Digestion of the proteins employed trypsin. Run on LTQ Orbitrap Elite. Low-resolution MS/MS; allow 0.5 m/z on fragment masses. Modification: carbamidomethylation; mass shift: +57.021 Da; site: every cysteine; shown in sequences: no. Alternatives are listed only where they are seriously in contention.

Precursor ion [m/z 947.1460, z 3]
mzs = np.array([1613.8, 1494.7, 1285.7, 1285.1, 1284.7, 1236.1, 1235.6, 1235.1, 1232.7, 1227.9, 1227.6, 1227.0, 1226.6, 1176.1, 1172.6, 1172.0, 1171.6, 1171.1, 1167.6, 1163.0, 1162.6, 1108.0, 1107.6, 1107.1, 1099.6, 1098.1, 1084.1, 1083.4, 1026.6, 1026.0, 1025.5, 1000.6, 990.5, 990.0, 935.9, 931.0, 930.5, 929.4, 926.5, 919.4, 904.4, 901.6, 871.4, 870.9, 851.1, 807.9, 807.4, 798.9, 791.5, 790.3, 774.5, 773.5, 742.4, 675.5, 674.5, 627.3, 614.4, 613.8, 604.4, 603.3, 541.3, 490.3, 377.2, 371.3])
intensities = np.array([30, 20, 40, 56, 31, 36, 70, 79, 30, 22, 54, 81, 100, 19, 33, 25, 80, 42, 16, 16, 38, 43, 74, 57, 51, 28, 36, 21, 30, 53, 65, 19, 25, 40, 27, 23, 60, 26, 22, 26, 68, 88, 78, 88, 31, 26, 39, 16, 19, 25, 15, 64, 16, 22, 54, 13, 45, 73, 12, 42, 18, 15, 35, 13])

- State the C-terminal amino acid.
  Arginine (R).

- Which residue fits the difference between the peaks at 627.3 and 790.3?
  Gap 163.0: tyrosine (Y), residue mass 163.1.

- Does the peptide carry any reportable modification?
  No, there is none to report.

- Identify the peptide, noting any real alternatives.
  DGVVQQYATHPGDTGSPEVQVALLTTR
Confidence: near certain

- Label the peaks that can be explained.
  377.2 y3 | 490.3 y4 | 603.3 y5 | 674.5 y6 | 773.5 y7 | 901.6 y8 | 1000.6 y9 | 1226.6 y11 | 870.9 y17^2 | 990.0 y19^2 | 1025.5 y20^2 | 1107.1 y21^2 | 1171.6 y22^2 | 1235.1 y23^2 | 1285.1 y24^2 | 371.3 b4 | 627.3 b6 | 790.3 b7 | 1099.6 b10 | 1613.8 b16 | 807.4 b16^2 | 1083.4 b21^2 | 1098.1 y21-H2O^2 | 604.4 y5 iso1 | 675.5 y6 iso1 | 774.5 y7 iso1

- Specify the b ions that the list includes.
  b4, b6, b7, b10, b16 and b21.

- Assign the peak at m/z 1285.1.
  The peak at m/z 1285.1 is the ion y24^2, which here means the last 24 residues (VQQYATHPGDTGSPEVQVALLTTR), charge 2+.